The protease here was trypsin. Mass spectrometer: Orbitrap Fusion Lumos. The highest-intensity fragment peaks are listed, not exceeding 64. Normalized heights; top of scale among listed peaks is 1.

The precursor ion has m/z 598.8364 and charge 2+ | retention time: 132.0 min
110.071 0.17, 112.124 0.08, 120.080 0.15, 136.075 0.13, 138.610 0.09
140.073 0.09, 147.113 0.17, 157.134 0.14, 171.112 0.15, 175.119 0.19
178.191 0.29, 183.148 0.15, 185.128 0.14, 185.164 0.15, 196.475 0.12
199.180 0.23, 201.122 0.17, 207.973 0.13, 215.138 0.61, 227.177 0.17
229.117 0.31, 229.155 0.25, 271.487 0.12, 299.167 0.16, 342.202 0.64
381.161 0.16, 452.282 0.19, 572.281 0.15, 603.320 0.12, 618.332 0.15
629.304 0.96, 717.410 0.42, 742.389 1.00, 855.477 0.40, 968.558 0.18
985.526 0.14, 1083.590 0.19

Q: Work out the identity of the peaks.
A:
* 175.119 = y1
* 572.281 = y4
* 629.304 = y5
* 742.389 = y6
* 855.477 = y7
* 968.558 = y8
* 1083.590 = y9
* 229.117 = b2
* 342.202 = b3
* 201.122 = a2
* 171.112 = internal LG
* 199.180 = internal LL-CO
* 227.177 = internal LL
* 120.080 = immonium F
* 136.075 = immonium Y

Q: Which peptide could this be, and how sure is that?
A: LDLLLGFYSR
Posterior probability: 99%